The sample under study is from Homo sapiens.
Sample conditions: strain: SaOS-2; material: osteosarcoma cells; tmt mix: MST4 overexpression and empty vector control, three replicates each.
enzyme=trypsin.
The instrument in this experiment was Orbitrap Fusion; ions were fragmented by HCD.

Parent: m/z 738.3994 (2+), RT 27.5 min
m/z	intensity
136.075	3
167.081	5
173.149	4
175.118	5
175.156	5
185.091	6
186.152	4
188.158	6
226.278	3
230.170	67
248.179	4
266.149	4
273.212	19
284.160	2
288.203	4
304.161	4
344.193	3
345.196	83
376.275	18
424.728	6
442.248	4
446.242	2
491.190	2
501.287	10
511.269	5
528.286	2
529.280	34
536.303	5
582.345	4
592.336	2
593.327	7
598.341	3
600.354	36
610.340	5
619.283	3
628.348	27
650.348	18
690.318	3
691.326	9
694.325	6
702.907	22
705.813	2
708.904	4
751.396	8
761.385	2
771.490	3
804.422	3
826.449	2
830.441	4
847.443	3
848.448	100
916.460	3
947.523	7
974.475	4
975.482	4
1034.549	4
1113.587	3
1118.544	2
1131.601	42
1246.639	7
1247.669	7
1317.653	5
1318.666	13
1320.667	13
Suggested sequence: [+229.1629]-DPSVPTGGC[+57.0215]K[+229.1629]
Probability correct: 99%
Could also be: none in contention
Chemical formula: C57[13C]8H108N14[15N]2O20S
Theoretical neutral mass: 1474.7856 Da
Intensity explained: 72%
Cleavages seen: 9 of 9
Neutral mass: 1474.784 Da
Fragment annotation:
167.081: internal PS-18
185.091: internal PS
230.170: cleaved tag
266.149: internal PSV-18
284.160: internal PSV
345.196: b1
376.275: y1
424.728: y6^2
442.248: b2
501.287: a3
511.269: b3-18
529.280: b3
536.303: y2
593.327: y3
600.354: a4
610.340: b4-18
628.348: b4
650.348: y4
751.396: y5
826.449: b6
830.441: y6-18
848.448: y6
947.523: y7
1034.549: y8
1113.587: y9-18
1131.601: y9